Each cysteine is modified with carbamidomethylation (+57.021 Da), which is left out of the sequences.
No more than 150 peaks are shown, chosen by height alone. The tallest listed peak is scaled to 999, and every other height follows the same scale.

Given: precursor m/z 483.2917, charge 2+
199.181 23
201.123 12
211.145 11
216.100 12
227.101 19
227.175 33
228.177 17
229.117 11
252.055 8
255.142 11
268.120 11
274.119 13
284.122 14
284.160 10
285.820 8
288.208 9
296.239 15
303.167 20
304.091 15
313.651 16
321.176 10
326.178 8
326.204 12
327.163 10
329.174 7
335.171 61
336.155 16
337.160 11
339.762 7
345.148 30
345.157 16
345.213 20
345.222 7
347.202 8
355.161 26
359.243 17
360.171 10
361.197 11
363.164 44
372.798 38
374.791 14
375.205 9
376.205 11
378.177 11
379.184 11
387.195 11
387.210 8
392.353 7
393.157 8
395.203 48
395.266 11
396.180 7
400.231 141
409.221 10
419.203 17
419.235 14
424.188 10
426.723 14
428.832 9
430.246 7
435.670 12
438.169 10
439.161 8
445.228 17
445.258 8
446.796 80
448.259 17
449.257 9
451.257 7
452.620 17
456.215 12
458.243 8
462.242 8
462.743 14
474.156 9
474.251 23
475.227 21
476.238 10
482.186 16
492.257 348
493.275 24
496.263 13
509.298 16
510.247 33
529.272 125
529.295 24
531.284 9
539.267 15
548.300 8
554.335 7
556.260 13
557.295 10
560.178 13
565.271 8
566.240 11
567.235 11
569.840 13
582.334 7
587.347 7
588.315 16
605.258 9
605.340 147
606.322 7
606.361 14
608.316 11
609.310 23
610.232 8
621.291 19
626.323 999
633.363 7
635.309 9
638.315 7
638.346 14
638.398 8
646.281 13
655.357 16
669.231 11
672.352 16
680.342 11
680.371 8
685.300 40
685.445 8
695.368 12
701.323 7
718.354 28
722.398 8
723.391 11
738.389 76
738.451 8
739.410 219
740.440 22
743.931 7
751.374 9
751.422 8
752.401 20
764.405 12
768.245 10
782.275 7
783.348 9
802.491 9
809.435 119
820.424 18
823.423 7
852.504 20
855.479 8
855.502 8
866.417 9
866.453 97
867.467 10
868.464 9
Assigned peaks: a(2) at 199.18, internal LP at 211.15, internal PE at 227.10, b(2) at 227.18, y(2)-NH3 at 255.14, internal PEG at 284.12, y(3)-NH3 at 326.18, internal PEGA at 355.16, y(7)-H2O++ at 361.20, y(4) at 400.23, y(5) at 529.27, y(6)-H2O at 608.32, y(6) at 626.32, y(7) at 739.41, y(8) at 852.50
ID: LILPEGAPR
Chance of being right: 99%
Could also be: none
Monoisotopic mass: 964.5706 Da
Cleavages seen: 5 of 8
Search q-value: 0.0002
Protein match: Capsular polysaccharide biosynthesis protein (CCNA_00668, A0A0H3C7I7)
Position in protein: 94-102
Organism: Caulobacter vibrioides
Stretches of unproven order: G6-R9

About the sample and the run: Origin (species): Caulobacter vibrioides NA1000. The sample: strain: NA1000; material: whole cells. Proteins were cut into peptides with trypsin. Which instrument? timsTOF Pro.